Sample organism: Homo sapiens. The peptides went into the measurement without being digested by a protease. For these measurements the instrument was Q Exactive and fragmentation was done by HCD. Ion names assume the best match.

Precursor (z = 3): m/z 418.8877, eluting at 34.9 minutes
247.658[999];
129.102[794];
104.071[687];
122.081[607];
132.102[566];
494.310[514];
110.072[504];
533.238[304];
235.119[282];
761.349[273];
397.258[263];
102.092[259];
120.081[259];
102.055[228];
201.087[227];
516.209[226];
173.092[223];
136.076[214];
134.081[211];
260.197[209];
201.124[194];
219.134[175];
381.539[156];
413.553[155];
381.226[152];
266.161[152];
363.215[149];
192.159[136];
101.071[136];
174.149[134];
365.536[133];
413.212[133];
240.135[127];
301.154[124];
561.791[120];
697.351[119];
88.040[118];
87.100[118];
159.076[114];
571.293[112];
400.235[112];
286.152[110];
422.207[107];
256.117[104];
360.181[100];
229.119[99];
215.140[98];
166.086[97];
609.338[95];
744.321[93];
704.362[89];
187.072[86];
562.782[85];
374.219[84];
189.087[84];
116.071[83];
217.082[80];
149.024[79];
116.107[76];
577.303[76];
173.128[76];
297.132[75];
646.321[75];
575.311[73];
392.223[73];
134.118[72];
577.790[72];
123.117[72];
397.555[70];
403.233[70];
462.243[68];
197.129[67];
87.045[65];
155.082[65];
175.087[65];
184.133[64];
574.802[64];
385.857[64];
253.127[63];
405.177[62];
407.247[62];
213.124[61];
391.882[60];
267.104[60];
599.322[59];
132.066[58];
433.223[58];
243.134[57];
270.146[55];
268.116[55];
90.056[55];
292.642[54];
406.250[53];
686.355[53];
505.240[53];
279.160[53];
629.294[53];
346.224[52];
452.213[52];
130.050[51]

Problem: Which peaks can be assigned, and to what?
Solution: 88.040 immonium D, 101.071 immonium Q, 102.055 immonium E, 110.072 immonium H, 132.102 y1, 240.135 b2-H2O, 247.658 y4(2+), 260.197 y2, 363.215 internal PHK, 397.258 y3, 397.555 prec-CH4SO(3+), 405.177 b3, 413.212 prec-NH3(3+), 494.310 y4, 516.209 b4-NH3, 533.238 b4, 609.338 y5, 629.294 b5-NH3, 646.321 b5, 697.351 b6-CH4SO, 744.321 b6-NH3, 761.349 b6

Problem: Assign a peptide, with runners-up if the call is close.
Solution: KEM[+15.9949]QLDPHKL
Posterior probability: 99%

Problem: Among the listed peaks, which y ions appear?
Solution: y1, y2, y3, y4 and y5.